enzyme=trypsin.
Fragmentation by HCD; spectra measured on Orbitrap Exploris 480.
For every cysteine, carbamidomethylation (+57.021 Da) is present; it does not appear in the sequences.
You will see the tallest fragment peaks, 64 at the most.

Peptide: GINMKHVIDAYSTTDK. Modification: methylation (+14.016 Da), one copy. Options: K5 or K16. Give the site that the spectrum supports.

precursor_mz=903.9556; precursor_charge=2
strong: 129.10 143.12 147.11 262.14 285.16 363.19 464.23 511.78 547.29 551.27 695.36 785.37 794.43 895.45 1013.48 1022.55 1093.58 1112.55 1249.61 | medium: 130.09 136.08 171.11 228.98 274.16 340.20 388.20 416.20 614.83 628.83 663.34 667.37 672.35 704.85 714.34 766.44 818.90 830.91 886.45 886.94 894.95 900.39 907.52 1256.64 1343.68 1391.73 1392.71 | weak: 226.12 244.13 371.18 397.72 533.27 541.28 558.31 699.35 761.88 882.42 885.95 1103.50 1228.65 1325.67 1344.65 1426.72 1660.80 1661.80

The position is K5, as in GINMK(+14.02)HVIDAYSTTDK. Looking at b10++ at 547.29, y5 at 551.27 and y11 at 1249.61, the match is with K5, not with K16.

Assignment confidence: 0.90
Marked peaks:
143.12,a2
285.16,b3
1249.61,y11
547.29,b10++
551.27,y5
794.43,b7
1022.55,b9
262.14,y2
363.19,y3
147.11,y1
785.37,y7
695.36,b6
511.78,b9++
895.45,prec-NH3++
1013.48,y9
129.10,y1-H2O
1093.58,b10
1112.55,y10
464.23,y4
907.52,b8
1256.64,b11
900.39,y8
714.34,y6
894.95,prec-H2O++
136.08,imm. Y
130.09,y1-NH3
274.16,internal-MK(+14.02)
667.37,a6
171.11,b2
830.91,b15++
628.83,b11++
663.34,b12-H2O++
818.90,y14++
1391.73,y12
766.44,a7
416.20,b4
1343.68,b12
672.35,b12++
388.20,a4
1661.80,b15 13C
558.31,b5
761.88,y13++
1660.80,b15
1325.67,b12-H2O
1228.65,a11
244.13,y2-H2O
1426.72,b13-H2O
541.28,b5-NH3